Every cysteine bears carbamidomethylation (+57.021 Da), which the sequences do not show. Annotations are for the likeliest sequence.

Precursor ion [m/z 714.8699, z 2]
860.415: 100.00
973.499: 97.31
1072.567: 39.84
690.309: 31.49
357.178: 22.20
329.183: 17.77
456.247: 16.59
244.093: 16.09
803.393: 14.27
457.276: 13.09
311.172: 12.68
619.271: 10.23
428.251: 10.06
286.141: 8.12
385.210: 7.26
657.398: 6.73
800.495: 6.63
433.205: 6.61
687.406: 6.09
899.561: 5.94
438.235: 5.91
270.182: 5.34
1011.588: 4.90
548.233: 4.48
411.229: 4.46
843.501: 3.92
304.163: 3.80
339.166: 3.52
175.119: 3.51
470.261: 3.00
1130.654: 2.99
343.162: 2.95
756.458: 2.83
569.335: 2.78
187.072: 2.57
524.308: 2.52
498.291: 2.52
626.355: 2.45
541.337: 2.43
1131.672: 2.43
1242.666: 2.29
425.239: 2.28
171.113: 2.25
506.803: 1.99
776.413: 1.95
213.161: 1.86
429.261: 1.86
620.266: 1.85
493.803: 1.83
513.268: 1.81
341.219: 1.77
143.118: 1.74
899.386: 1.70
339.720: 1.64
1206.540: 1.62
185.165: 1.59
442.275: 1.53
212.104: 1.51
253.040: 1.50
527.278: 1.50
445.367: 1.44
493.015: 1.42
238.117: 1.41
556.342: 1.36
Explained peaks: 175.119 -> y1; 304.163 -> y2; 433.205 -> y3; 548.233 -> y4; 619.271 -> y5; 690.309 -> y6; 803.393 -> y7; 860.415 -> y8; 973.499 -> y9; 1072.567 -> y10; 1242.666 -> y12; 187.072 -> b2; 244.093 -> b3; 357.178 -> b4; 456.247 -> b5; 569.335 -> b6; 626.355 -> b7; 339.166 -> b4-H2O; 438.235 -> b5-H2O; 329.183 -> a4; 428.251 -> a5; 541.337 -> a6; 143.118 -> internal GL-CO; 171.113 -> internal GL; 185.165 -> internal LV-CO; 213.161 -> internal LV; 270.182 -> internal GLV; 286.141 -> internal DGL; 385.210 -> internal DGLV
Matches:
  ADGLVIGIAADEER (prob. 99%)
Monoisotopic mass: 1427.7256 Da
Precursor mass error: -0.3 ppm
Share of listed intensity explained: 79%
Backbone bonds with an ion: 12 of 13
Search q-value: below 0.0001
Measured neutral mass: 1427.725 Da
Order taken from the database: A1-D2
Another precursor seems to contribute: KGSTVTLLVSSGPASVTVPNVK/3 at m/z 714.41, with 457.276 -> y4; 657.398 -> y6; 687.406 -> b7; 800.495 -> b8; 843.501 -> y8; 899.561 -> b9; 1011.588 -> y10

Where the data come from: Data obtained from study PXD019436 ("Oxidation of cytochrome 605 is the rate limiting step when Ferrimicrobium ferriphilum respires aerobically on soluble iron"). The specimen is from Ferrimicrobium acidiphilum DSM 19497. The sample: strain: DSM 19497; material: cells. The proteins were cleaved with trypsin. Instrument: Orbitrap Fusion; fragmentation: HCD.